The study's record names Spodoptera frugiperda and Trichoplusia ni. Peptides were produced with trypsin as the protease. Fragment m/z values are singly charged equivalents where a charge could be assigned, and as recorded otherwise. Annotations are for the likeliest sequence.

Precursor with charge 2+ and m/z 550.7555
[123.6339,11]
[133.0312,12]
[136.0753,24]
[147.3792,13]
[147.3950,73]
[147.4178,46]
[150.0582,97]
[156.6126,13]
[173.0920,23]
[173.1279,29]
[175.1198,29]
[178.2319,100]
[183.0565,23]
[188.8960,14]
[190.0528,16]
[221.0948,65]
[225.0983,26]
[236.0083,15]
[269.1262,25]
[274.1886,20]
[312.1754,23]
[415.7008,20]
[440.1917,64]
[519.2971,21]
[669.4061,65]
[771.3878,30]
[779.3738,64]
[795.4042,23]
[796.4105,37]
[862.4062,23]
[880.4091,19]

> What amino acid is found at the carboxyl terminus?
That is methionine (M).

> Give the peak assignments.
  150.0582 y1
  221.0948 y2
  225.0983 b2
  269.1262 b5^2
  440.1917 b4
  779.3738 b7
  862.4062 b8-H2O
  880.4091 b8

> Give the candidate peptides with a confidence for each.
SHSQPLETAM, high

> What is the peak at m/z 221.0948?
m/z 221.0948 represents y2, namely the last 2 residues (AM), charge 1+.

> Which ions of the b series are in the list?
b2, b4, b5, b7 and b8.